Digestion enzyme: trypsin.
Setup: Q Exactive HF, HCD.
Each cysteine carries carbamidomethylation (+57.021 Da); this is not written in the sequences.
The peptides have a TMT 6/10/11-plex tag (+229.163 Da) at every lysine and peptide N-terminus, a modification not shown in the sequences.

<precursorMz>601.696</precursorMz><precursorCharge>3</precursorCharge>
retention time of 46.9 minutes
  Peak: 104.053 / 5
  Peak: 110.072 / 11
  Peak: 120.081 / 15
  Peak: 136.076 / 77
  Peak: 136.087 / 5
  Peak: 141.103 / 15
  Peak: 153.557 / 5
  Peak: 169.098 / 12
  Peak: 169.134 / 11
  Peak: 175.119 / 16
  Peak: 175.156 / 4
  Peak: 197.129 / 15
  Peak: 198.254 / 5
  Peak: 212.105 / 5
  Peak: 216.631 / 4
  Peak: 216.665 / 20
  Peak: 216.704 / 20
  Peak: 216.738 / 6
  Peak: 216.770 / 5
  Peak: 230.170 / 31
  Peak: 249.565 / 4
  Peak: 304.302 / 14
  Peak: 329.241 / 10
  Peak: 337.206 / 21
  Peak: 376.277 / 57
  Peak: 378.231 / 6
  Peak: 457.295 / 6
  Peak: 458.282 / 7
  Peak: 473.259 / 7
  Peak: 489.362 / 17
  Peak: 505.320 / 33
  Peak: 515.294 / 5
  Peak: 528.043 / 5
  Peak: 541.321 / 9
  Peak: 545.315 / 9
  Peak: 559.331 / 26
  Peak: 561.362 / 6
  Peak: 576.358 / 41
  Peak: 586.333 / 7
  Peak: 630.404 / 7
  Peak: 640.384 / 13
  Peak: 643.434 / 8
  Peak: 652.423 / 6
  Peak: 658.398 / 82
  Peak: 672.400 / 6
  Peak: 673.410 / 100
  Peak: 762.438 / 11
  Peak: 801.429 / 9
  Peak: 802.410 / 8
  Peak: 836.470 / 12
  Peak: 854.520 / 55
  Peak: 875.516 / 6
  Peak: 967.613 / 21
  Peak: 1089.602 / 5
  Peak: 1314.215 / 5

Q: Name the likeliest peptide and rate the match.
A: EVTVPVLYPAEK
Estimated probability: 99%

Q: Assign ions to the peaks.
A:
- Imm-Y, 136.076
- int. PA-CO, 141.103
- int. PA, 169.098
- int. VP-CO, 169.134
- int. VP, 197.129
- cleaved tag, 230.170
- y4++, 337.206
- y1, 376.277
- b2, 458.282
- y2, 505.320
- b3-H2O, 541.321
- b3, 559.331
- y3, 576.358
- a4, 630.404
- b4-H2O, 640.384
- b4, 658.398
- y4, 673.410
- y5, 836.470
- b6, 854.520
- b7, 967.613

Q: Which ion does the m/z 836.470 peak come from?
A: m/z 836.470 is due to y5, that is, the last 5 residues (YPAEK), charge 1+.